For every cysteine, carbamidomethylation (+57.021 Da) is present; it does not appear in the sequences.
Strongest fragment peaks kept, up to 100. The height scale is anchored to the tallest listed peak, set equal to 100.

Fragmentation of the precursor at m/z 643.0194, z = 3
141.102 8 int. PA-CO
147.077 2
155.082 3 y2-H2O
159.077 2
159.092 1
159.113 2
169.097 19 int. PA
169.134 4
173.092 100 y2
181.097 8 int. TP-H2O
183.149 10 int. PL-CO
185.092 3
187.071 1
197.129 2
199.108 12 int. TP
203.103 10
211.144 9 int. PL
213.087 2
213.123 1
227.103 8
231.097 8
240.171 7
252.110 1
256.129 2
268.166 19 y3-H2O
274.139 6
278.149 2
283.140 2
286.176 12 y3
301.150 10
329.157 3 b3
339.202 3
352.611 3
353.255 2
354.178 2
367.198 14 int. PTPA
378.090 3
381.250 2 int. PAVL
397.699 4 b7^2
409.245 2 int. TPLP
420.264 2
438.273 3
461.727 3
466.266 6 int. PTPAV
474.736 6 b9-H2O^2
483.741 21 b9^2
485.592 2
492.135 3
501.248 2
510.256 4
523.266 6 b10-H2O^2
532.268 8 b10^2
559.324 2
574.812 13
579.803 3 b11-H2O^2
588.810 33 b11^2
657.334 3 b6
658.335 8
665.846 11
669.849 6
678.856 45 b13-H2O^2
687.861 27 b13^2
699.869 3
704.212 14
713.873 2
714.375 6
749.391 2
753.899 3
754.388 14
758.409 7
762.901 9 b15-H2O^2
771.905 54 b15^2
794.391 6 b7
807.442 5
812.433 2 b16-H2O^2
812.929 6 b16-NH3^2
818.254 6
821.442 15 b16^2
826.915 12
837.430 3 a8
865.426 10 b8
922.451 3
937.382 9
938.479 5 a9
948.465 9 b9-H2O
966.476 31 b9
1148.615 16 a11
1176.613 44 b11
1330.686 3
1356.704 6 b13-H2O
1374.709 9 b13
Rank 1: RGDLSQHATPLPTPAVLPG [confident]
Elemental formula: C85H139N25O26 | Calculated monoisotopic mass: 1926.0323 Da | Error: +2.1 ppm | Explained intensity: 72% | Backbone bonds with an ion: 11 of 18 | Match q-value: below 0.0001

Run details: The experiment did not involve protease digestion of the sample. These spectra were measured on Q Exactive.